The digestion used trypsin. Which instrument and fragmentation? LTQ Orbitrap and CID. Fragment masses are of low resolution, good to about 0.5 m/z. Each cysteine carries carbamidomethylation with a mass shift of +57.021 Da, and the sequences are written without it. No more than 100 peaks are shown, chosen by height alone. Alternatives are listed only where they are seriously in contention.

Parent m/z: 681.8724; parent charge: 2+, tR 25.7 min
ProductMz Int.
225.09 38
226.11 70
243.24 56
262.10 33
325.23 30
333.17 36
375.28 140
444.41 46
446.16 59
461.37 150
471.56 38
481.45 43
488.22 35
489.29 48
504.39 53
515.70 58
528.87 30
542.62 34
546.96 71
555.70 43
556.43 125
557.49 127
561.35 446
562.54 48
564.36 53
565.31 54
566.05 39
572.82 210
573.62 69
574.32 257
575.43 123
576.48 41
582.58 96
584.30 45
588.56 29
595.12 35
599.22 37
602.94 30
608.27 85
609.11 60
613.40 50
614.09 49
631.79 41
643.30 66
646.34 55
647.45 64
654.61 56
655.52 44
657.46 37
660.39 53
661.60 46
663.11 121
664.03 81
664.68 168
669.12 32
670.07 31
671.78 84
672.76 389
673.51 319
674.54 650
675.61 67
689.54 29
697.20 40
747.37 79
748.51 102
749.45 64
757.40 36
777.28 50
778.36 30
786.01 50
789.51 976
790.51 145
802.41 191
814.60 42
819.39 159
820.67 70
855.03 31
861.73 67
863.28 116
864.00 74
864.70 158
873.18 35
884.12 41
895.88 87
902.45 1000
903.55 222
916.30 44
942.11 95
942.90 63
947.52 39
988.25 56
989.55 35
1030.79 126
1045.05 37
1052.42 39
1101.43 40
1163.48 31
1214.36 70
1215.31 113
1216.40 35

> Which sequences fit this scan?
FANKLDLGEISR (prob. 0.99)

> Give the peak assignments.
262.10	y2
375.28	y3
504.39	y4
561.35	y5
674.54	y6
789.51	y7
902.45	y8
1030.79	y9
572.82	y10 2+
608.27	y11 2+
333.17	b3
461.37	b4
574.32	b5
689.54	b6
802.41	b7
657.46	y6-NH3
444.41	b4-NH3
556.43	b5-H2O
557.49	b5-NH3
672.76	parent-H2O 2+
562.54	y5 M+1
575.43	b5 M+1
675.61	y6 M+1
790.51	y7 M+1
903.55	y8 M+1